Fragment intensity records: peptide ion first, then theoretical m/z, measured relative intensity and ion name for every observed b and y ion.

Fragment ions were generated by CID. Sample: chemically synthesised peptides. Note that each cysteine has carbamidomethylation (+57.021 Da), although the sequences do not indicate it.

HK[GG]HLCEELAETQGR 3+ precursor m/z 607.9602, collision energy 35
232.1404 : 40 "y2+"
259.1351 : 10 "b3++"
315.6772 : 50 "b4++"
360.1990 : 100 "y3+"
380.2041 : 60 "b2+"
387.7089 : 30 "y7++"
395.6925 : 180 "b5++"
452.2302 : 20 "y8++"
460.2138 : 210 "b6++"
461.2467 : 450 "y4+"
516.7515 : 70 "y9++"
517.2630 : 60 "b3+"
524.7351 : 679 "b7++"
581.2771 : 989 "b8++"
590.2892 : 749 "y5+"
596.7668 : 130 "y10++"
616.7957 : 320 "b9++"
630.3470 : 100 "b4+"
653.3088 : 50 "y11++"
661.3264 : 999 "y6+"
681.3170 : 330 "b10++"
721.8383 : 80 "y12++"
731.8408 : 90 "b11++"
774.4105 : 350 "y7+"
790.3777 : 150 "b5+"
795.8701 : 100 "b12++"
824.3808 : 50 "b13++"
842.9072 : 50 "y13++"
903.4531 : 120 "y8+"
919.4203 : 30 "b6+"
1032.4956 : 80 "y9+"
1048.4629 : 40 "b7+"
1161.5470 : 20 "b8+"
1192.5262 : 20 "y10+"

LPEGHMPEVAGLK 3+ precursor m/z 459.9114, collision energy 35
211.1441 : 20 "b2+"
333.1574 : 30 "b6++"
357.2133 : 160 "y7++"
422.7335 : 999 "y8++"
446.2051 : 20 "b8++"
487.3239 : 10 "y5+"
519.7737 : 30 "y10++"
534.2671 : 70 "b5+"
559.7686 : 10 "b11++"
584.2950 : 220 "y11++"
616.3665 : 10 "y6+"
632.8214 : 709 "y12++"
665.3076 : 50 "b6+"
713.4192 : 100 "y7+"

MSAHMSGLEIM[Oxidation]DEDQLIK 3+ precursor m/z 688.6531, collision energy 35
219.0798 : 10 "b2+"
251.1734 : 10 "y4++"
260.1969 : 40 "y2+"
373.2809 : 30 "y3+"
430.7216 : 10 "y7++"
472.7019 : 90 "b9++"
501.3395 : 30 "y4+"
504.2393 : 150 "y8++"
529.2439 : 150 "b10++"
558.2163 : 40 "b5+"
560.7814 : 250 "y9++"
602.7616 : 230 "b11++"
616.3665 : 100 "y5+"
625.3027 : 50 "y10++"
645.2484 : 40 "b6+"
660.2751 : 130 "b12++"
681.8447 : 30 "y11++"
702.2698 : 20 "b7+"
724.7964 : 60 "b13++"
745.4091 : 70 "y6+"
753.8715 : 10 "y13++"
782.3098 : 60 "b14++"
815.3539 : 110 "b8+"
819.3917 : 10 "y14++"
846.3391 : 60 "b15++"
860.4360 : 290 "y7+"
902.8812 : 300 "b16++"
923.4397 : 10 "y16++"
944.3964 : 290 "b9+"
959.4232 : 999 "b17++"
966.9557 : 20 "y17++"
1007.4714 : 300 "y8+"
1057.4805 : 90 "b10+"
1120.5554 : 30 "y9+"

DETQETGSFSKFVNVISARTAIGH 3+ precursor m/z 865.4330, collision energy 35
245.0768 : 20 "b2+"
326.1823 : 50 "y3+"
327.6877 : 60 "y6++"
346.1245 : 50 "b3+"
363.2063 : 20 "y7++"
397.2194 : 40 "y4+"
406.7223 : 40 "y8++"
463.2643 : 100 "y9++"
474.1831 : 40 "b4+"
498.2671 : 50 "y5+"
512.7985 : 80 "y10++"
569.8200 : 140 "y11++"
603.2256 : 100 "b5+"
605.7648 : 30 "b11++"
619.3542 : 50 "y12++"
654.3682 : 80 "y6+"
679.2990 : 80 "b12++"
692.8884 : 70 "y13++"
704.2733 : 90 "b6+"
725.4053 : 210 "y7+"
728.8332 : 40 "b13++"
756.9359 : 80 "y14++"
761.2948 : 40 "b7+"
785.8546 : 80 "b14++"
800.4519 : 200 "y15++"
812.4373 : 739 "y8+"
835.3889 : 210 "b15++"
848.3268 : 140 "b8+"
873.9861 : 80 "y16++"
891.9308 : 10 "b16++"
917.5021 : 190 "y17++"
925.5214 : 649 "y9+"
935.4469 : 50 "b17++"
946.0129 : 739 "y18++"
970.9655 : 20 "b18++"
995.3953 : 70 "b9+"
996.5367 : 999 "y19++"
1024.5898 : 120 "y10+"
1049.0160 : 90 "b19++"
1061.0580 : 619 "y20++"
1082.4272 : 60 "b10+"
1099.5398 : 70 "b20++"
1125.0873 : 160 "y21++"
1135.0583 : 300 "b21++"
1138.6327 : 320 "y11+"
1175.6111 : 210 "y22++"
1191.6005 : 679 "b22++"
1210.5222 : 120 "b11+"
1220.1112 : 789 "b23++"
1237.7012 : 60 "y12+"
1240.1324 : 10 "y23++"
1357.5907 : 60 "b12+"
1384.7695 : 30 "y13+"
1456.6591 : 60 "b13+"
1570.7020 : 20 "b14+"
1669.7704 : 30 "b15+"